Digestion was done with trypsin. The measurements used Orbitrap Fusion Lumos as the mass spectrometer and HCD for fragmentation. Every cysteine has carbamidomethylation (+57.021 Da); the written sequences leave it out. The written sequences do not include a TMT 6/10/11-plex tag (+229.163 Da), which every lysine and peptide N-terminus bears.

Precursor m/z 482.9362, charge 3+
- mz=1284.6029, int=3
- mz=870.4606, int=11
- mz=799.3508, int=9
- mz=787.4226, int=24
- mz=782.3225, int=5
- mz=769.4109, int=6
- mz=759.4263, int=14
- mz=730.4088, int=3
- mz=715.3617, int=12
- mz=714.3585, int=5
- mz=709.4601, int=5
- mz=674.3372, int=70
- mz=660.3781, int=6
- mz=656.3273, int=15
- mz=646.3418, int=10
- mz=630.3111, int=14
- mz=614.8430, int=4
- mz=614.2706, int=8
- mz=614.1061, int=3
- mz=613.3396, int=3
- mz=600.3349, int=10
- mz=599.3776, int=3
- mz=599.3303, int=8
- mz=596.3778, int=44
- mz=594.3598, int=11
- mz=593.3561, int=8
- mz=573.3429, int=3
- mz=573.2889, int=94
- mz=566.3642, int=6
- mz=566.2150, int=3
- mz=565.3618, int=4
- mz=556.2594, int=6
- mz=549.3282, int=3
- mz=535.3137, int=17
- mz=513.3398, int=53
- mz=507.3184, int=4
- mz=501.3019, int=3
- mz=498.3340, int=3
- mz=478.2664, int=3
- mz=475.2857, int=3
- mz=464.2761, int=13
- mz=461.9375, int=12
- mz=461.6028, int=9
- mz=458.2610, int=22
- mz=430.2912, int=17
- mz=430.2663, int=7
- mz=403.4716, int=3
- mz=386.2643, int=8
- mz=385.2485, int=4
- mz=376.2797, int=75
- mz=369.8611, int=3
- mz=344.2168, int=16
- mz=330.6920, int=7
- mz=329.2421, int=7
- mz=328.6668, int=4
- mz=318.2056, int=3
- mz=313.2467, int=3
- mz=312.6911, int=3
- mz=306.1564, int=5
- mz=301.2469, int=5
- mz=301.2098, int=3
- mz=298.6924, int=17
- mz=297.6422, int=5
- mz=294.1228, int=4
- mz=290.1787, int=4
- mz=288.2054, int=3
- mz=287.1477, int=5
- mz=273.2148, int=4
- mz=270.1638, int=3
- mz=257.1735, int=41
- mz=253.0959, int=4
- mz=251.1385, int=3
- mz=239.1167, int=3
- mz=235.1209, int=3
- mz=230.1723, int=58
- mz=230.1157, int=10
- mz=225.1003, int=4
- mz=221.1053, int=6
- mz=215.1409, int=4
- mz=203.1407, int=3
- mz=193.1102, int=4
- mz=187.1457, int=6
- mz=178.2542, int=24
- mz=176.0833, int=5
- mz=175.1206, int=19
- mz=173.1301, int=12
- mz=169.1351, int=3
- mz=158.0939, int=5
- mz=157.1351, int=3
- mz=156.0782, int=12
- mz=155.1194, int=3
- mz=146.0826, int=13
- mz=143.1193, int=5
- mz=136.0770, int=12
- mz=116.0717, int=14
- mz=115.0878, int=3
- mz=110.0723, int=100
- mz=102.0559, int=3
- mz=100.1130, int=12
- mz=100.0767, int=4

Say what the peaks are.
376.2797 = y1 +K | 513.3398 = y2 +H | 257.1735 = y2²⁺ | 660.3781 = y3 +M(ox) | 330.6920 = y3²⁺ | 344.2168 = b1 +N | 458.2610 = b2 +N | 573.2889 = b3 +D | 674.3372 = b4 +T | 787.4226 = b5 +I | 596.3778 = y3-CH4SO | 298.6924 = y3-CH4SO²⁺ | 709.4601 = y4-CH4SO | 556.2594 = b3-NH3 | 656.3273 = b4-H2O | 769.4109 = b5-H2O | 870.4606 = b6-CH4SO | 430.2663 = a2 | 646.3418 = a4 | 759.4263 = a5 | 461.6028 = p-CH4SO³⁺ | 187.1457 = int TI-CO | 215.1409 = int TI | 110.0723 = imm. H | 230.1723 = intact tag | 461.9375 = p-CH4SO³⁺ iso1

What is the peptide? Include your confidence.
NNDTIM(ox)HK (near certain)

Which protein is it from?
Glycosyl transferase family 2 (Dhaf_4474, B8FWH8), residues 90 to 97.

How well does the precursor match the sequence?
theoretical_mz=482.9307; error=+11.4 ppm.

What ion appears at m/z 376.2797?
m/z 376.2797 represents y1, namely the last residue (K), charge 1+.